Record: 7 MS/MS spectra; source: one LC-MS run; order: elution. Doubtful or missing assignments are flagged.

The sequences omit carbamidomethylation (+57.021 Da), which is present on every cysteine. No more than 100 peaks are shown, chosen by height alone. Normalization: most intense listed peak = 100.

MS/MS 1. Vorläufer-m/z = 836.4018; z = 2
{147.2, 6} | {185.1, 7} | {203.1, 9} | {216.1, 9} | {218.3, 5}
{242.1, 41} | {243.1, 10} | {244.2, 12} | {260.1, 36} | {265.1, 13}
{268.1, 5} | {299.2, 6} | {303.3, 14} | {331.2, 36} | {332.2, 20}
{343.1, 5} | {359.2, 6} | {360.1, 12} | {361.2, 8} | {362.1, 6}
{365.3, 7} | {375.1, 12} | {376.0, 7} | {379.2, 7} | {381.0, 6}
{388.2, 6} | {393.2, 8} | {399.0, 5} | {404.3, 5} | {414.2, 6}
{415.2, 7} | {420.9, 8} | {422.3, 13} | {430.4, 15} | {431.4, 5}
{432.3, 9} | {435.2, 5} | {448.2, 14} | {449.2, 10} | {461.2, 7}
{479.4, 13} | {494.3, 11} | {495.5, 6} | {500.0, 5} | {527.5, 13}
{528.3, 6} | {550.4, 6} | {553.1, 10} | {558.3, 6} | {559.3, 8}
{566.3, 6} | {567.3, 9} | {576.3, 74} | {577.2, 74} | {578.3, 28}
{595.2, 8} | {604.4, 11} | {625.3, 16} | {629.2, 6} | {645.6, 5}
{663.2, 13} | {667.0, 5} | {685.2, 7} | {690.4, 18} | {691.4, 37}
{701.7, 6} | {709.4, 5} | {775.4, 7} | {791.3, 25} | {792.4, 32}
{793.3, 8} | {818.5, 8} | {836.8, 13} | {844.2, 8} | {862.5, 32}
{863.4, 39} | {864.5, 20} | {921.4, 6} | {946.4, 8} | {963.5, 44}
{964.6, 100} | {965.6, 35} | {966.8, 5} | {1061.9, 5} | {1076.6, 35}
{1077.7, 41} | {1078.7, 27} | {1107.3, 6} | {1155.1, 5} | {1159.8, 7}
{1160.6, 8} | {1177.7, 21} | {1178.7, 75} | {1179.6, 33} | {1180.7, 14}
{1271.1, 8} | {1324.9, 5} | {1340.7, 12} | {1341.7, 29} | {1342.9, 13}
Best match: DSGAYTLTATN(deam)PGGFAK (probable, 90%) or DSGAYTLTATNPGGFAK via the M+1 peak (unlikely, 5%)
A deamidated peptide is hard to tell from a heavier isotope of the unmodified one.
Calculated monoisotopic mass: 1670.7788 Da
Precursor error: +6.1 ppm
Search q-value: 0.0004
Protein's organism: Homo sapiens
Peak labels for the first candidate:
- 147.2: y1
- 218.3: y2
- 365.3: y3
- 422.3: y4
- 479.4: y5
- 576.3: y6
- 691.4: y7
- 792.4: y8
- 863.4: y9
- 432.3: y9++
- 964.6: y10
- 1077.7: y11
- 1178.7: y12
- 1341.7: y13
- 203.1: b2
- 260.1: b3
- 331.2: b4
- 494.3: b5
- 595.2: b6
- 404.3: y4-H2O
- 461.2: y5-H2O
- 558.3: y6-H2O
- 559.3: y6-NH3
- 775.4: y8-NH3
- 1160.6: y12-H2O
- 185.1: b2-H2O
- 242.1: b3-H2O
- 690.4: b7-H2O
- 791.3: b8-H2O
- 963.5: b10-H2O
- 303.3: a4
- 567.3: a6
- 793.3: y8 iso1
- 864.5: y9 iso1
- 965.6: y10 iso1
- 1078.7: y11 iso1
- 1179.6: y12 iso1
- 1342.9: y13 iso1

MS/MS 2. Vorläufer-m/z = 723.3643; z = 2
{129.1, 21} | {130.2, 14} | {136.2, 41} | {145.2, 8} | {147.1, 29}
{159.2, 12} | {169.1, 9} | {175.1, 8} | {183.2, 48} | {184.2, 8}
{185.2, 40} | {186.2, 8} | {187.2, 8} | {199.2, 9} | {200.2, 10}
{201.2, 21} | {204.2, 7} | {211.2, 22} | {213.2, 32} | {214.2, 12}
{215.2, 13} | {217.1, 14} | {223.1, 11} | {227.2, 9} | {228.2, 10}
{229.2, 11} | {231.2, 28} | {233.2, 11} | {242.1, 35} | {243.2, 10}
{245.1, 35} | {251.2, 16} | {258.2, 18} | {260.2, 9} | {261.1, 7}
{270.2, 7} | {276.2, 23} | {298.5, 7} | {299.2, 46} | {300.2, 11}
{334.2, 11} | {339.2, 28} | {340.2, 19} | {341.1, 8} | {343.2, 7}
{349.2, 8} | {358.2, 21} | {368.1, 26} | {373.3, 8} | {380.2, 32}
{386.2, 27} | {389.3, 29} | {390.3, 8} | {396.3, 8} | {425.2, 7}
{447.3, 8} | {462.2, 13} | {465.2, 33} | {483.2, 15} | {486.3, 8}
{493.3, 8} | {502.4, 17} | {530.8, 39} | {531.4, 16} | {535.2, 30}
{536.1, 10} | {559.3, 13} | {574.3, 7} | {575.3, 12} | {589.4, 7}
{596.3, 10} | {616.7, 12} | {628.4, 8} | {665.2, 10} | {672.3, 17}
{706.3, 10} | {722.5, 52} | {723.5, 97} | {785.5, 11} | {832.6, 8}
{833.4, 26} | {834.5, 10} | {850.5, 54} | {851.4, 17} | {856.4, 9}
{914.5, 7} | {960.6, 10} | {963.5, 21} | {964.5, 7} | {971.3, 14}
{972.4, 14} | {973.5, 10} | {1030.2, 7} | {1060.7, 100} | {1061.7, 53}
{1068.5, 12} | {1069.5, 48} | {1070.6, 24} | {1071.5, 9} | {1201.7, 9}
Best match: SN(-nh3)GGSPIQGYIIEK (likely, 70%) or something unlisted (unlikely, 30%)
Peak labels:
- 147.1: y1
- 276.2: y2
- 389.3: y3
- 502.4: y4
- 850.5: y7
- 963.5: y8
- 1060.7: y9
- 530.8: y9++
- 574.3: y10++
- 185.2: b2
- 242.1: b3
- 299.2: b4
- 386.2: b5
- 483.2: b6
- 596.3: b7
- 129.1: y1-H2O
- 258.2: y2-H2O
- 832.6: y7-H2O
- 833.4: y7-NH3
- 368.1: b5-H2O
- 465.2: b6-H2O
- 358.2: a5
- 136.2: imm(Y)
- 390.3: y3 iso1
- 834.5: y7-NH3 iso1
- 851.4: y7 iso1
- 964.5: y8 iso1
- 1061.7: y9 iso1

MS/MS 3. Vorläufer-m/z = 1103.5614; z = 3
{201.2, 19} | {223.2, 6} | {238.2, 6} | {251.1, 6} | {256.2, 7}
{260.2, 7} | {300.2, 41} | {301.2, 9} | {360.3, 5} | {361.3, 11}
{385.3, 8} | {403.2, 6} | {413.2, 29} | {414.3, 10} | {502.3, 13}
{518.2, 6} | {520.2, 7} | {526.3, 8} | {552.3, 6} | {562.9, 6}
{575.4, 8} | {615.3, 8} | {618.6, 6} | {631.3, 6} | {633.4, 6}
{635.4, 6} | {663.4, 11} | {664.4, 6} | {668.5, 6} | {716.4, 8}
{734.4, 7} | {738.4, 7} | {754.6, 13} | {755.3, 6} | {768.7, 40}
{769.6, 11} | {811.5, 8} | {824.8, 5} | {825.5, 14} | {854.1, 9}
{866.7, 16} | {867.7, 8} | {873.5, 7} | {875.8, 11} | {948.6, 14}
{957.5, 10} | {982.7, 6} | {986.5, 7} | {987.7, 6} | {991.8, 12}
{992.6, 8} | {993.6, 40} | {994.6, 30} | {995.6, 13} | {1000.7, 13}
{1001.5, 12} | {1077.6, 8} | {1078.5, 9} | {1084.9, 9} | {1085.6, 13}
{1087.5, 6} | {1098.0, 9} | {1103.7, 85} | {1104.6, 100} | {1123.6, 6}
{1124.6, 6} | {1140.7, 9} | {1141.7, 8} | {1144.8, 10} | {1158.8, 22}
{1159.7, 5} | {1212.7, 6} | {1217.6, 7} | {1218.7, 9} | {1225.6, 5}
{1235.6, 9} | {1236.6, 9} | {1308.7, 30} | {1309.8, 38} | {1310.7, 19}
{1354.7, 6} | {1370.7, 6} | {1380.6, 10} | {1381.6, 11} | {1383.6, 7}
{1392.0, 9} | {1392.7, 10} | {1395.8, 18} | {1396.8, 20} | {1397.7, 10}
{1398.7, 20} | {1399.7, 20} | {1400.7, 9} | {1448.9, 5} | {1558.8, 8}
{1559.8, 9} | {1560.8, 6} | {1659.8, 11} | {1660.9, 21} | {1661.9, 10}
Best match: AEVLIHNNADGTYHITYSPAFPGTYTITIK via the M+1 peak (unlikely, 35%) or AEVLIHNN(deam)ADGTYHITYSPAFPGTYTITIK (unlikely, 20%) or AEVLIHN(deam)NADGTYHITYSPAFPGTYTITIK (unlikely, 20%) or something unlisted (unlikely, 25%)
Peak labels for the first candidate:
- 260.2: y2
- 361.3: y3
- 575.4: y5
- 738.4: y6
- 993.6: y9
- 1140.7: y10
- 1308.7: y12
- 1395.8: y13
- 1558.8: y14
- 1659.8: y15
- 1087.5: y19++
- 1392.0: y25++
- 201.2: b2
- 300.2: b3
- 413.2: b4
- 526.3: b5
- 663.4: b6
- 1077.6: b10
- 1235.6: b12
- 618.6: b12++
- 1398.7: b13
- 768.7: b14++
- 824.8: b15++
- 875.8: b16++
- 1000.7: b18++
- 1084.9: b20++
- 1123.6: y10-NH3
- 873.5: b8-H2O
- 1217.6: b12-H2O
- 1381.6: b13-NH3
- 385.3: a4
- 635.4: a6
- 1370.7: a13
- 414.3: b4 iso1
- 664.4: b6 iso1
- 994.6: y9 iso1
- 1141.7: y10 iso1
- 1399.7: b13 iso1
- 1559.8: y14 iso1

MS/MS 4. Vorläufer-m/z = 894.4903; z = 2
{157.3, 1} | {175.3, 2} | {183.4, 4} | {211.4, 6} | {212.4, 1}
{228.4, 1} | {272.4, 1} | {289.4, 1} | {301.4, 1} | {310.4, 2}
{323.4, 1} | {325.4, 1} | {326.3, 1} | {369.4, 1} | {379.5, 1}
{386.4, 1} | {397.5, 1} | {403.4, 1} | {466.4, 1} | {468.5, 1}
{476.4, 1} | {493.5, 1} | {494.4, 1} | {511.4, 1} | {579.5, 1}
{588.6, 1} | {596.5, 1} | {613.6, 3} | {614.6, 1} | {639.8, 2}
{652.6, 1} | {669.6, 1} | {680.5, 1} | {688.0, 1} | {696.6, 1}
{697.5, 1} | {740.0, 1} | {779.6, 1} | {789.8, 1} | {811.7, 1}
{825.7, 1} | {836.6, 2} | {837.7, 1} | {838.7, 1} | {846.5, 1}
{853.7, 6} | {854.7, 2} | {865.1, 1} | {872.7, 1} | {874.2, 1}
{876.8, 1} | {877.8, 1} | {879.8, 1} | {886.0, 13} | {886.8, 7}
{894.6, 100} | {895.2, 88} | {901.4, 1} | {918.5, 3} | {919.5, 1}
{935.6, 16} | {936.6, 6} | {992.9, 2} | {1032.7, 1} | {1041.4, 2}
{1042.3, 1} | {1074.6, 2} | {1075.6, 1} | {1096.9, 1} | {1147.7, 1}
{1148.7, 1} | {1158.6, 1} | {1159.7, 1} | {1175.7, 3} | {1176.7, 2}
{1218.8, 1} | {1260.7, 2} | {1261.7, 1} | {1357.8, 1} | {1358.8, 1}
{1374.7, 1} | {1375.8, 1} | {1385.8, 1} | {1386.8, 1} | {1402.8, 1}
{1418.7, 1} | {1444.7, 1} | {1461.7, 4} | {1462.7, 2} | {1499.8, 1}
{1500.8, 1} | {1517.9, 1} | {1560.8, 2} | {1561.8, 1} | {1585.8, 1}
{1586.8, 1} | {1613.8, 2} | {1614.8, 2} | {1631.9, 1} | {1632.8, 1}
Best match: PLVSNWRPPQPINNR (confident, 99%)
Calculated monoisotopic mass: 1786.9591 Da
Precursor error: +3.9 ppm
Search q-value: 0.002
Protein's organism: Homo sapiens
Peak labels:
- 175.3: y1
- 289.4: y2
- 403.4: y3
- 613.6: y5
- 838.7: y7
- 935.6: y8
- 468.5: y8++
- 639.8: y10++
- 696.6: y11++
- 740.0: y12++
- 211.4: b2
- 310.4: b3
- 397.5: b4
- 511.4: b5
- 697.5: b6
- 853.7: b7
- 1175.7: b10
- 157.3: y1-H2O
- 272.4: y2-NH3
- 386.4: y3-NH3
- 596.5: y5-NH3
- 379.5: b4-H2O
- 493.5: b5-H2O
- 494.4: b5-NH3
- 680.5: b6-NH3
- 836.6: b7-NH3
- 183.4: a2
- 369.4: a4
- 669.6: a6
- 614.6: y5 iso1
- 837.7: b7-NH3 iso1
- 854.7: b7 iso1
- 936.6: y8 iso1
- 1176.7: b10 iso1

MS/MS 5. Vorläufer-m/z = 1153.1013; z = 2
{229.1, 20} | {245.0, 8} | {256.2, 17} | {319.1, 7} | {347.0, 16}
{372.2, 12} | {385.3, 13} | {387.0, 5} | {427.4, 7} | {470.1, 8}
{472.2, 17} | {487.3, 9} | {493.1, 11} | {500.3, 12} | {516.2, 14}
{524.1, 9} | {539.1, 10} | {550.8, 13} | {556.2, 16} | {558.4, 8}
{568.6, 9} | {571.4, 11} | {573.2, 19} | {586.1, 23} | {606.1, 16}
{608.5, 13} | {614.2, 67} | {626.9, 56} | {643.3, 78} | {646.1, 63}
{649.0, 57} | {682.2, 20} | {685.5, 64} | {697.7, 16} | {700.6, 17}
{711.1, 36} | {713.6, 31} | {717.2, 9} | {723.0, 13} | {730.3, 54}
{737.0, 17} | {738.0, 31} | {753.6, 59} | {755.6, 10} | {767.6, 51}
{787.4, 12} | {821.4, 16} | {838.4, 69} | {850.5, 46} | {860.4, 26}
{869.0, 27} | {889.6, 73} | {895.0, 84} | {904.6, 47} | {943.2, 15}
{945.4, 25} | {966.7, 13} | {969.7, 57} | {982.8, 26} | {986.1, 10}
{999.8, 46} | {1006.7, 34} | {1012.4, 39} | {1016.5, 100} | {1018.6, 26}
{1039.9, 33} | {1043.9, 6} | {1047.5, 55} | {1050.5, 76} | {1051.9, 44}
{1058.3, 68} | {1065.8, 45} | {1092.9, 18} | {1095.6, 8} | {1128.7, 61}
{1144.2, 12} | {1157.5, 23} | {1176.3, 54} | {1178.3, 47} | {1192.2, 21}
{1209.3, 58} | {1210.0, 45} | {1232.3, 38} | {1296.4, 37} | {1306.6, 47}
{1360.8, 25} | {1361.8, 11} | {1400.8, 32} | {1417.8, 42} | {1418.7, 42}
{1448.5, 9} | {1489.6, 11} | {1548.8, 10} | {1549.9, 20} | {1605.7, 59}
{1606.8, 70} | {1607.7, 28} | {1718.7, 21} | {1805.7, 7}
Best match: IAAENSIGMGPFVETSEALVIR via the M+1 peak (probable, 85%) or something unlisted (unlikely, 15%)
Calculated monoisotopic mass: 2303.1831 Da
Protein's organism: Homo sapiens
Peak labels:
- 387.0: y3
- 500.3: y4
- 571.4: y5
- 787.4: y7
- 1360.8: y12
- 1417.8: y13
- 1548.8: y14
- 1605.7: y15
- 1805.7: y17
- 256.2: b3
- 385.3: b4
- 586.1: b6
- 682.2: b7-NH3
- 558.4: a6
- 700.6: y6 or y13-H2O++
- 1361.8: y12 iso1
- 1418.7: y13 iso1
- 1606.8: y15 iso1

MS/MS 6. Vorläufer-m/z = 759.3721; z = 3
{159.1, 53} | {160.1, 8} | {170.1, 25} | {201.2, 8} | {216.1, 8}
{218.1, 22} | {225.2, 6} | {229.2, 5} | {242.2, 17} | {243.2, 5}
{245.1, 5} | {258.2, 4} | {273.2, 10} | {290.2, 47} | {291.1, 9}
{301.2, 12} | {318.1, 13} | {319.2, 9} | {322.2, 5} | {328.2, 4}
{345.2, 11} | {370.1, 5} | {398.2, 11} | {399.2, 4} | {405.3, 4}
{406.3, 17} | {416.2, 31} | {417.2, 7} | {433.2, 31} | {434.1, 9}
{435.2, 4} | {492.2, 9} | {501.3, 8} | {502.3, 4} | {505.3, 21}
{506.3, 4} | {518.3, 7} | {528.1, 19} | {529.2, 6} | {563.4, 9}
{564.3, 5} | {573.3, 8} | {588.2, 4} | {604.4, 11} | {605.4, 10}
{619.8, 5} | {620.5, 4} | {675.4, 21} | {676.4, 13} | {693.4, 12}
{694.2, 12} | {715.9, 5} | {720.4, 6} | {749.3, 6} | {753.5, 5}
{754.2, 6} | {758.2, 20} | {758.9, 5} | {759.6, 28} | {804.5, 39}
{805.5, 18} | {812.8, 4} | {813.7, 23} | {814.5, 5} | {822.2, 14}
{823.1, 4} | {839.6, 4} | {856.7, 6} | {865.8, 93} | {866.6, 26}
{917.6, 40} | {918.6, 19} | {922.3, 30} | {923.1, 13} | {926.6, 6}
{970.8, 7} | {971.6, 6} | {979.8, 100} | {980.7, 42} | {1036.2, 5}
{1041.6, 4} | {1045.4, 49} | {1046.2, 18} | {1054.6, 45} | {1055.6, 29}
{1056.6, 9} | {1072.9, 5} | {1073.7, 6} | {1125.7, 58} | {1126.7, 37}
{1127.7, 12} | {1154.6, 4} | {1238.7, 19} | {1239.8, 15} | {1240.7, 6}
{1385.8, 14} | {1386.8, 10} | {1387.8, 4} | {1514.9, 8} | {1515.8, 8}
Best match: WMDISQ(deam)EFIAHLEAVVSSGR (probable, 90%)
Calculated monoisotopic mass: 2275.0943 Da
Precursor error: +0.1 ppm
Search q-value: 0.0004
Protein's organism: Homo sapiens
Peak labels:
- 319.2: y3
- 406.3: y4
- 505.3: y5
- 604.4: y6
- 675.4: y7
- 804.5: y8
- 917.6: y9
- 1054.6: y10
- 528.1: y10++
- 1125.7: y11
- 563.4: y11++
- 1238.7: y12
- 619.8: y12++
- 1385.8: y13
- 693.4: y13++
- 1514.9: y14
- 865.8: y16++
- 922.3: y17++
- 1045.4: y19++
- 318.1: b2
- 433.2: b3
- 813.7: y15-H2O++
- 290.2: a2
- 405.3: a3
- 518.3: a4
- 301.2: y3-H2O or b2-NH3
- 979.8: b17++ or y18++
- 159.1: imm(W)
- 434.1: b3 iso1
- 506.3: y5 iso1
- 805.5: y8 iso1
- 918.6: y9 iso1
- 1055.6: y10 iso1
- 1126.7: y11 iso1
- 1239.8: y12 iso1
- 1386.8: y13 iso1
- 1515.8: y14 iso1

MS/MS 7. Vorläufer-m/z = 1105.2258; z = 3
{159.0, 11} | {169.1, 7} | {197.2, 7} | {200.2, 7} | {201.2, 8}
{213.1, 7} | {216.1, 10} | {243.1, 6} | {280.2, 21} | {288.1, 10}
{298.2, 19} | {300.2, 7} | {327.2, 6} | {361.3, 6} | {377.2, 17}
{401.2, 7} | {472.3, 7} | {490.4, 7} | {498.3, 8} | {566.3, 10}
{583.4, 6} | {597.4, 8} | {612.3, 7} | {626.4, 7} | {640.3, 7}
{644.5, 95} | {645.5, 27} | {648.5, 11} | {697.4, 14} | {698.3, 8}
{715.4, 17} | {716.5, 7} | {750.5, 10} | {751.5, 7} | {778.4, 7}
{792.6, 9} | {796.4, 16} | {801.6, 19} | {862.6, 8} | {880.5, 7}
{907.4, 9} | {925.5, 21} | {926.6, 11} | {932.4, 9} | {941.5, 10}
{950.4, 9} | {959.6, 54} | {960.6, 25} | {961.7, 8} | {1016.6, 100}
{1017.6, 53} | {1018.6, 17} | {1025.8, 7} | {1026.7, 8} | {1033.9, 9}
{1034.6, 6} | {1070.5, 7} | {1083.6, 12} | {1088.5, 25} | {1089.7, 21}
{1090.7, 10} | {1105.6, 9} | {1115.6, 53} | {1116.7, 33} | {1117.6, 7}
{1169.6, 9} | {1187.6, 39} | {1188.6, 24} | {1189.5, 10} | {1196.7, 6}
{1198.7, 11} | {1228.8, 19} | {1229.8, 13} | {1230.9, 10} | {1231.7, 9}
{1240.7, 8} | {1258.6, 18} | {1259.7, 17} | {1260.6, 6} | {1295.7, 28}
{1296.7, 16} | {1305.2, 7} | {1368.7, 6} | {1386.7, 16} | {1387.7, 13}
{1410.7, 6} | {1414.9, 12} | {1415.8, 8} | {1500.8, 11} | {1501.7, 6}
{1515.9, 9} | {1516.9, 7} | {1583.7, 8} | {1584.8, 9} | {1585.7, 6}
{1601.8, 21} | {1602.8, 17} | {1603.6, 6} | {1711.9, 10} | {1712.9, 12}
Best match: EALDHMVEYVAQNTPVTWLVGPFAPGITEK via the M+1 peak (possible, 40%) or EALDHMVEYVAQN(deam)TPVTWLVGPFAPGITEK (unlikely, 20%) or EALDHMVEYVAQ(deam)NTPVTWLVGPFAPGITEK (unlikely, 20%) or something unlisted (unlikely, 20%)
Protein's organism: Homo sapiens
Peak labels for the first candidate:
- 377.2: y3
- 490.4: y4
- 644.5: y6
- 715.4: y7
- 862.6: y8
- 959.6: y9
- 1016.6: y10
- 1115.6: y11
- 1228.8: y12
- 1414.9: y13
- 1515.9: y14
- 1711.9: y16
- 201.2: b2
- 566.3: b5
- 697.4: b6
- 796.4: b7
- 925.5: b8
- 1088.5: b9
- 1187.6: b10
- 1258.6: b11
- 1386.7: b12
- 1601.8: b14
- 801.6: b14++
- 950.4: b17++
- 472.3: y4-H2O
- 626.4: y6-H2O
- 778.4: b7-H2O
- 1070.5: b9-H2O
- 1169.6: b10-H2O
- 1240.7: b11-H2O
- 1368.7: b12-H2O
- 1584.8: b14-NH3
- 907.4: b8-H2O or y17++
- 1583.7: b14-H2O or b29++
- 159.0: imm(W)
- 645.5: y6 iso1
- 716.5: y7 iso1
- 926.6: b8 iso1
- 960.6: y9 iso1
- 1017.6: y10 iso1
- 1089.7: b9 iso1
- 1116.7: y11 iso1
- 1188.6: b10 iso1
- 1229.8: y12 iso1
- 1259.7: b11 iso1
- 1387.7: b12 iso1
- 1415.8: y13 iso1
- 1516.9: y14 iso1
- 1585.7: b14-NH3 iso1
- 1602.8: b14 iso1
- 1712.9: y16 iso1

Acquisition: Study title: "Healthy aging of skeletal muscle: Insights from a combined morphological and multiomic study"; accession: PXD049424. The biological source of the sample is Homo sapiens. Sample conditions: material: skeletal muscle biopsy; clinical group: healthy (no neuromuscular disorder); extract: whole tissue protein lysate, tryptic digest. Protease: trypsin. The measurements used Orbitrap Fusion Lumos as the mass spectrometer and HCD for fragmentation. Fragment m/z values are accurate only to about 0.5.